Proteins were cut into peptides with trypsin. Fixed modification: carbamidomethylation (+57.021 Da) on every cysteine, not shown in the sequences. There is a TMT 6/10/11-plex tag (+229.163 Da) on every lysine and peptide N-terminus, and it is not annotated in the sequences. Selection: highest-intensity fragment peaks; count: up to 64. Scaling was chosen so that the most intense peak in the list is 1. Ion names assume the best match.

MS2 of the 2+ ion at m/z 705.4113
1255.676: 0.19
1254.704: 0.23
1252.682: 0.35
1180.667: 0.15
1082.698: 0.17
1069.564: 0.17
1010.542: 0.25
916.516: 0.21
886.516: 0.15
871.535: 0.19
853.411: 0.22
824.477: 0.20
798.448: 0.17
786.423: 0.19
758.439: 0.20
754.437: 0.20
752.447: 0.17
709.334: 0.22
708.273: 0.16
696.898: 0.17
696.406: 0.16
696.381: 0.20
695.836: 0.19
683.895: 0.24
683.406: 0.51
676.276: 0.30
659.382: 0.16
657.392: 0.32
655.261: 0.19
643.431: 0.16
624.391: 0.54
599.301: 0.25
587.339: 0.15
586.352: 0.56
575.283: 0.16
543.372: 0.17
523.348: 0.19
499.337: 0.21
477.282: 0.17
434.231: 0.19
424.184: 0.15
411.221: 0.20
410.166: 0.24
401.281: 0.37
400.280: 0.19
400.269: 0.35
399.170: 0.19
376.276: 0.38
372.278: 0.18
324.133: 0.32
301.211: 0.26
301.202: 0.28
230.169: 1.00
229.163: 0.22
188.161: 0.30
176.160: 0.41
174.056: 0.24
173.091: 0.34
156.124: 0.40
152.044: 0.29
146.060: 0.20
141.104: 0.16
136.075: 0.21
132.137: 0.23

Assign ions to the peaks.
230.169 (intact tag), 301.211 (b1), 372.278 (a2), 376.276 (y1), 400.280 (b2), 523.348 (y2), 586.352 (b3), 624.391 (y3), 657.392 (b4), 696.406 (p-H2O^2+), 696.898 (p-NH3^2+), 758.439 (a5), 786.423 (b5), 824.477 (y5), 1010.542 (y6)

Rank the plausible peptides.
- AVWAETFK: confident

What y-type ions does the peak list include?
y1, y2, y3, y5 and y6.

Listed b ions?
b1, b2, b3, b4 and b5.

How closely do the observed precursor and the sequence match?
The error is -2.8 ppm, given a calculated m/z of 705.4133.

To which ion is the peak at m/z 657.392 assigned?
m/z 657.392: b4, the first 4 residues (AVWA), charge 1+.